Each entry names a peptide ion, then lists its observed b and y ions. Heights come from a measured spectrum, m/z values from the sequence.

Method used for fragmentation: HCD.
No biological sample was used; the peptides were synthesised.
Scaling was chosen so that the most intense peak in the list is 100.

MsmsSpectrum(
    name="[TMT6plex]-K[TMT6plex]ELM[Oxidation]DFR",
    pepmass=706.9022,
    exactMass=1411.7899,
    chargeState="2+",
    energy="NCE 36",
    msms={175.119: (9, "y1"), 322.187: (100, "y2"), 437.214: (2, "y3"), 546.312: (2, "b5²⁺"), 587.428: (5, "b1"), 716.471: (6, "b2"), 829.555: (2, "b3"), 1091.617: (14, "b5"), 1238.686: (2, "b6")}
)

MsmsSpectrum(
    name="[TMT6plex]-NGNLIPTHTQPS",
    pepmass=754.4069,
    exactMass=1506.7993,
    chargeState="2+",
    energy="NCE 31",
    msms={106.050: (3, "y1"), 203.103: (22, "y2"), 331.161: (5, "y3"), 344.213: (3, "b1"), 515.278: (7, "b3"), 538.806: (19, "b8²⁺"), 569.268: (5, "y5"), 589.330: (42, "b9²⁺"), 628.362: (33, "b4"), 653.359: (68, "b10²⁺"), 701.886: (6, "b11²⁺"), 741.446: (100, "b5"), 767.368: (12, "y7"), 838.498: (2, "b6"), 939.546: (22, "b7"), 1076.605: (9, "b8"), 1177.653: (5, "b9")}
)

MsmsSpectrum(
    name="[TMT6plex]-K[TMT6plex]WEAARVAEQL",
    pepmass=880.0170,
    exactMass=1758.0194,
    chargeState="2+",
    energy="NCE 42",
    msms={132.102: (11, "y1"), 260.160: (9, "y2"), 522.816: (46, "b5²⁺"), 587.428: (100, "b1"), 600.866: (80, "b6²⁺"), 685.919: (17, "b8²⁺"), 715.410: (20, "y6"), 750.440: (71, "b9²⁺"), 773.507: (23, "b2"), 786.447: (20, "y7"), 814.470: (26, "b10²⁺"), 857.484: (100, "y8"), 902.550: (66, "b3"), 973.587: (34, "b4"), 986.527: (23, "y9"), 1044.624: (23, "b5"), 1172.606: (71, "y10")}
)

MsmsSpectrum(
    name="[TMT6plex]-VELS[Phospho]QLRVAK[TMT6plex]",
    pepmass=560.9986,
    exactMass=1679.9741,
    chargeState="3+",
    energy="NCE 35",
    msms={329.239: (27, "b1"), 351.745: (16, "y4²⁺"), 376.276: (100, "y1"), 408.287: (20, "y5²⁺"), 447.313: (71, "y2"), 458.281: (38, "b2"), 472.316: (53, "y6²⁺"), 546.381: (91, "y3"), 571.365: (13, "b3")}
)

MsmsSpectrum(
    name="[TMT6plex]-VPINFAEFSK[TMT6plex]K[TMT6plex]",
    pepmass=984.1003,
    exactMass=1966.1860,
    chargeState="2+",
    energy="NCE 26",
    msms={329.239: (93, "b1"), 376.276: (8, "y1"), 426.291: (1, "b2"), 539.375: (5, "b3"), 653.418: (5, "b4"), 714.916: (2, "y8²⁺"), 733.534: (2, "y2"), 796.466: (6, "b10²⁺"), 800.487: (5, "b5"), 819.985: (100, "y10²⁺"), 871.524: (3, "b6"), 967.634: (8, "y4"), 1000.567: (8, "b7"), 1096.677: (5, "y5"), 1147.635: (3, "b8"), 1167.714: (7, "y6"), 1314.782: (5, "y7"), 1428.825: (5, "y8"), 1638.962: (51, "y10")}
)

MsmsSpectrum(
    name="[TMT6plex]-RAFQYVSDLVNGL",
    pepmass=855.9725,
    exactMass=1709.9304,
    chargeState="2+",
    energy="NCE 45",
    msms={132.102: (11, "y1"), 189.123: (13, "y2"), 386.271: (18, "b1"), 457.308: (8, "b2"), 497.787: (30, "b6²⁺"), 541.303: (23, "b7²⁺"), 598.817: (100, "b8²⁺"), 604.377: (17, "b3"), 732.435: (32, "b4"), 895.499: (27, "b5"), 1196.626: (45, "b8")}
)

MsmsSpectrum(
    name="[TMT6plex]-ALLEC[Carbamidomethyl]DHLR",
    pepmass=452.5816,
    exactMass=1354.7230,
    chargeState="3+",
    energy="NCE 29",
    msms={175.119: (16, "y1"), 213.135: (21, "y3²⁺"), 270.648: (8, "y4²⁺"), 288.203: (23, "y2"), 301.207: (18, "b1"), 350.663: (29, "y5²⁺"), 414.291: (100, "b2"), 415.185: (6, "y6²⁺"), 425.262: (45, "y3"), 471.727: (4, "y7²⁺"), 527.375: (87, "b3"), 528.269: (3, "y8²⁺"), 534.771: (10, "b7²⁺"), 540.289: (40, "y4"), 591.313: (3, "b8²⁺"), 656.418: (47, "b4"), 700.320: (58, "y5"), 816.449: (3, "b5"), 829.362: (26, "y6"), 931.476: (14, "b6"), 942.446: (3, "y7")}
)